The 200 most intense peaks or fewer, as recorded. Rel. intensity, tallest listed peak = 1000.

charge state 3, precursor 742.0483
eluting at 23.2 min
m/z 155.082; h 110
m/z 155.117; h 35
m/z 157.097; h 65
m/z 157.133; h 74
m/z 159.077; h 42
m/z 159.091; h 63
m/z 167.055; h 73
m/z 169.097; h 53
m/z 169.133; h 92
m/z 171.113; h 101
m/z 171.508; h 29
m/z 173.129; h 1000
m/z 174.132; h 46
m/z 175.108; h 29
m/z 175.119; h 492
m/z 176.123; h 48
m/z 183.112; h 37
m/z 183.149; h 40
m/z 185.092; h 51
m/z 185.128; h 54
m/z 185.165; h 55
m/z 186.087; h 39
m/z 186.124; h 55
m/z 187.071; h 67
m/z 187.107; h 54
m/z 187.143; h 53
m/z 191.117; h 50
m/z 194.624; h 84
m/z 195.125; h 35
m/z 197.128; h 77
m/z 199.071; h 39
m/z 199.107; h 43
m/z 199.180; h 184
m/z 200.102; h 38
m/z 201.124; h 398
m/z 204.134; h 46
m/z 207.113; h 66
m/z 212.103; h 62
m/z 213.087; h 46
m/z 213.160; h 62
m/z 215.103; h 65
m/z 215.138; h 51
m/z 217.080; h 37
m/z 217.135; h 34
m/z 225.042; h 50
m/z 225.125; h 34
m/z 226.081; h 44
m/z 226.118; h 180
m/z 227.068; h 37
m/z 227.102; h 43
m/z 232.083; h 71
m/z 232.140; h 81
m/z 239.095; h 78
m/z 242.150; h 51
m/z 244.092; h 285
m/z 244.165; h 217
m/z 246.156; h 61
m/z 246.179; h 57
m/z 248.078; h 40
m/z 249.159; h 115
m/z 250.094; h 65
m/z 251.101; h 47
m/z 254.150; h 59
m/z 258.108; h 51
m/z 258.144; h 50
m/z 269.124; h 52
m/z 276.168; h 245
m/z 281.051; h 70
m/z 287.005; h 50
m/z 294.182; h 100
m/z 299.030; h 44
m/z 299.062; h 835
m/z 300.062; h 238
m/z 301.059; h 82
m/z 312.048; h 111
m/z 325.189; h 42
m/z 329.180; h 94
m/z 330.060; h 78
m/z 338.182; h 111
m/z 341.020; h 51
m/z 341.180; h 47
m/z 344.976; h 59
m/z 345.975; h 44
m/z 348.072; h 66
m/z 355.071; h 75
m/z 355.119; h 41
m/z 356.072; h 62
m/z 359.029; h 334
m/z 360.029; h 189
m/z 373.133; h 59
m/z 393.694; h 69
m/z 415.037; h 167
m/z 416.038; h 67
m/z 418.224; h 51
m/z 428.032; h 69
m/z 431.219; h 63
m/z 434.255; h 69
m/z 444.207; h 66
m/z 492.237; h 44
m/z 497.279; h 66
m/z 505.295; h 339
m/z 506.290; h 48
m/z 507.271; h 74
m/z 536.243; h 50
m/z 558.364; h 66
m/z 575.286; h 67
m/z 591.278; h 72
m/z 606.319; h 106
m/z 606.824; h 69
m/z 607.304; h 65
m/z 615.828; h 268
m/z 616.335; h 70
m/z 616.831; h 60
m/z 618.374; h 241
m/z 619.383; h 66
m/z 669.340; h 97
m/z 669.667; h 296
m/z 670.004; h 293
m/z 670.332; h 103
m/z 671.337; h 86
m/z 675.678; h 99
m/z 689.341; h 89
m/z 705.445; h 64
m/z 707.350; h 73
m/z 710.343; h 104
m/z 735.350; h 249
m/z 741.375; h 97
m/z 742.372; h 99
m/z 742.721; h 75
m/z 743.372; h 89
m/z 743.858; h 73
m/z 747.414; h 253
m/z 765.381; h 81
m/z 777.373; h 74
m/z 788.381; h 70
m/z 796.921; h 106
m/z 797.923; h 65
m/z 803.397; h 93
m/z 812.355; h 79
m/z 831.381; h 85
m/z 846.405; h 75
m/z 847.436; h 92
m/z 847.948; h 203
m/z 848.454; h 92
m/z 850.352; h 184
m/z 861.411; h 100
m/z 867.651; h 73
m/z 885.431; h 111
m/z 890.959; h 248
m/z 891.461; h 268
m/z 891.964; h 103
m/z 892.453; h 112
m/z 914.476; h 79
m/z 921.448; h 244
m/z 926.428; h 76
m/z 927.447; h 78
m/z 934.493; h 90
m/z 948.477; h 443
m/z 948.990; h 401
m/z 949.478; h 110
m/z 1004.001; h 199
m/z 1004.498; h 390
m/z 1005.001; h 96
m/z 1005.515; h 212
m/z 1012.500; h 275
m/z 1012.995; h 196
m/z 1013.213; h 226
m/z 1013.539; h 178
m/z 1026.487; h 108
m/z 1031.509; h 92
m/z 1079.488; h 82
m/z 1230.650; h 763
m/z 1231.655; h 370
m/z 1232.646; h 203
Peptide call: SLQDSTSFKPASDIEIAMRK
Probability: 99%
Modifications: none | Formula: C95H158N26O33S | Calculated mass: 2223.1205 Da | Cleavages seen: 10 of 19 | Measured neutral mass: 2223.123 Da | Order not shown by the fragments: S1-L2, S7-K9, P10-I14, M18-K20
Explained peaks:
* 173.129 = a2
* 1230.650 = y11
* 948.477 = y17++
* 201.124 = b2
* 1004.498 = y18-NH3++ iso1
* 1231.655 = y11 iso1
* 505.295 = y4
* 1012.500 = y18++
* 615.828 = y11++
* 891.461 = y16++ iso1
* 747.414 = y6
* 890.959 = y16++
* 618.374 = y5
* 1004.001 = y18-NH3++
* 1012.995 = y18++ iso1
* 796.921 = y14++
* 891.964 = y16++ iso2
* 1005.001 = y18-NH3++ iso2
* 329.180 = b3
* 847.436 = y15++
* 616.335 = y11++ iso1
* 434.255 = y3
* 444.207 = b4
* 607.304 = y11-NH3++
* 616.831 = y11++ iso2
* 174.132 = a2 iso1
* 183.112 = b2-H2O

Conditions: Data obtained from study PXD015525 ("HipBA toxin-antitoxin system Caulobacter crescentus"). The sample is from Caulobacter vibrioides NA1000. Sample conditions: strain: NA1000; material: cells; genotype: wild type; time: exponential phase; medium: PYE; extract: SCX fraction, IMAC phosphopeptide enrichment. The protein sample was treated with trypsin for digestion. Fragment spectra were generated by HCD and measured on Q Exactive.